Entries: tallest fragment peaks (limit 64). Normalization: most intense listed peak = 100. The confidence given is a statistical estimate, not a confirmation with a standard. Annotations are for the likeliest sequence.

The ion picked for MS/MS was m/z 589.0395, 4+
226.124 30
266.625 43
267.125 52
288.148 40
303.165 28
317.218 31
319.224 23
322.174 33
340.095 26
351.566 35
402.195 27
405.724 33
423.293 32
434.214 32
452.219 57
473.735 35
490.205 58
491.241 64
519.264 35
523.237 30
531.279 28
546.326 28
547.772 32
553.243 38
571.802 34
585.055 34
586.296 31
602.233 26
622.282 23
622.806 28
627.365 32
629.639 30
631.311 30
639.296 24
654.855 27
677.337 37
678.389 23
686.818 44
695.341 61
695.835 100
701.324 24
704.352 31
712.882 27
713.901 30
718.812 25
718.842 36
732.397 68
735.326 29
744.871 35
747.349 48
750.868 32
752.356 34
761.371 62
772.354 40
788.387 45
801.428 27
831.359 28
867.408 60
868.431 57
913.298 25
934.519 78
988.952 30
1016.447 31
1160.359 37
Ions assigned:
266.625,b5-17^2+
317.218,y3
434.214,b4-18
452.219,b4
473.735,b10-18^2+
546.326,y5
622.806,y10-17^2+
631.311,y10^2+
677.337,b7
686.818,y11-17^2+
695.341,y11^2+
732.397,y6
744.871,y12^2+
747.349,y20^3+
761.371,b8-17
788.387,y13^2+
867.408,y15^2+
Candidate sequences:
1. LSHNPAGTSVQNMFHWTQAVK	0.99
Mods: none | Elemental formula: C104H157N31O30S | Theoretical neutral mass: 2352.1433 Da | Mass error: -6.1 ppm | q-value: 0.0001 | Organism: Homo sapiens | Observed mass: 2352.129 Da | Specificity: one end was not made by the enzyme | Residues whose order the peaks leave open: S2-N4, P5-A6, N12-H15, T17-Q18, A19-K21

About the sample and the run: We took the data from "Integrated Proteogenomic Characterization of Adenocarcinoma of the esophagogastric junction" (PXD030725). Sampled organism(s): Homo sapiens. Conditions of this sample: material: esophagogastric junction tissue. Protease used: trypsin. Source instrument: autoflex.